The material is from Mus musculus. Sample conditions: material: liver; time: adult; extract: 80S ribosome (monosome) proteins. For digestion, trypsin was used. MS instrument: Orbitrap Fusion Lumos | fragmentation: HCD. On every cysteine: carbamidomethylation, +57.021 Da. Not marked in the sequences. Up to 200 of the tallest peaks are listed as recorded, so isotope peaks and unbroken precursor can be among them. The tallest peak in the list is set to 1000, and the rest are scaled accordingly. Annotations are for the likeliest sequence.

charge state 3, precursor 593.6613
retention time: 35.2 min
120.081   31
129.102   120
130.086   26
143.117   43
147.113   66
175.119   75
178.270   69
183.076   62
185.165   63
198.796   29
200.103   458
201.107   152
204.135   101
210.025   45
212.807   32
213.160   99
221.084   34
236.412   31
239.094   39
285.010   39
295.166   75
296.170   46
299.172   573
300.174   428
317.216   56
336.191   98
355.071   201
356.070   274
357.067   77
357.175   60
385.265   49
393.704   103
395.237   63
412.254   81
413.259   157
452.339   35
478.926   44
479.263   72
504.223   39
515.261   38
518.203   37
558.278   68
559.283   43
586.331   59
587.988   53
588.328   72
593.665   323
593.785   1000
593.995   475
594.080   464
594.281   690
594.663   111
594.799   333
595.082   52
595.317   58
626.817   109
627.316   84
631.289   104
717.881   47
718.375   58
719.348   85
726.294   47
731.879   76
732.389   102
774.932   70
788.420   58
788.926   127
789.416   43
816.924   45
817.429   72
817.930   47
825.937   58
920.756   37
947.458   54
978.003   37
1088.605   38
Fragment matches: 147.11: y1 +K, 204.14: y2 +G, 317.22: y3 +L, 518.20: b4, 631.29: b5 +L, 558.28: b10^2, 626.82: b11^2 +H, 731.88: b13^2 +PL, 788.42: b14^2 +L, 816.92: b15^2 +G, 129.10: y1-H2O, 130.09: y1-NH3, 587.99: precursor-NH3^3, 588.33: precursor-NH3^3 M+1, 627.32: b11^2 M+1, 817.43: b15^2 M+1, 817.93: b15^2 M+2
Leading candidate: RDDMLITGGRHPLLGK (prob. 90%)
PTMs: none | Calculated mass: 1777.9621 Da | Mass error: -0.0 ppm | Backbone bonds with an ion: 7 of 15 | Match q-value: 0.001 | Protein match: Aldehyde oxidase 3 (Aox3, G3X982) | Residues: 835-850 | Order not shown by the fragments: R1-M4, I6-R10, P12-L13